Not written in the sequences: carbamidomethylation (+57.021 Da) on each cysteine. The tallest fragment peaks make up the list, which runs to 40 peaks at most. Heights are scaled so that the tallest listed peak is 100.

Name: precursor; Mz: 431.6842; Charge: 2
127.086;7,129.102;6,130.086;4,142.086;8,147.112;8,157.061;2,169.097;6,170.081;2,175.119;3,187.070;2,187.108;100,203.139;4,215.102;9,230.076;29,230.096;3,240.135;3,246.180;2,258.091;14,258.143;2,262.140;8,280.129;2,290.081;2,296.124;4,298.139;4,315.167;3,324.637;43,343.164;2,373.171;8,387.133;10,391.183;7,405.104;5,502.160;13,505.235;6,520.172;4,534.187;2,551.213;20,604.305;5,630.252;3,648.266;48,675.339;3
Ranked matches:
  DVPCEDK, 98%
Modifications: only the fixed ones | Calculated monoisotopic mass: 861.3538 Da | Precursor error: +0.0 ppm | Backbone bonds with an ion: 5 of 6 | Protein: Lithostathine-1-alpha (REG1A, P05451) | Protein positions: 151-157 | Measured neutral mass: 861.354 Da
Annotated peaks:
- y1-H2O, 129.102
- y1-NH3, 130.086
- y1, 147.112
- a2, 187.108
- b2, 215.102
- PC-CO internal, 230.096
- PC internal, 258.091
- y2, 262.140
- CE internal, 290.081
- y5++, 324.637
- y3-H2O, 373.171
- PCE internal, 387.133
- y3, 391.183
- CED internal, 405.104
- PCED internal, 502.160
- y4-NH3, 534.187
- y4, 551.213
- y5-H2O, 630.252
- y5, 648.266

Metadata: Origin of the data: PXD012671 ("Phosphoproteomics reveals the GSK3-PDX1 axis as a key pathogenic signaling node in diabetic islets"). Species in the dataset: Homo sapiens and Mus musculus. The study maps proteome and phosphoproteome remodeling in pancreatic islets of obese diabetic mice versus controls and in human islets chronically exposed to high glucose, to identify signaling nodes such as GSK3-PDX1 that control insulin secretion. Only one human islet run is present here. Sample conditions: material: pancreatic islets. Peptides were generated by digestion with trypsin. Instrument used: Q Exactive. Fragmentation used: HCD.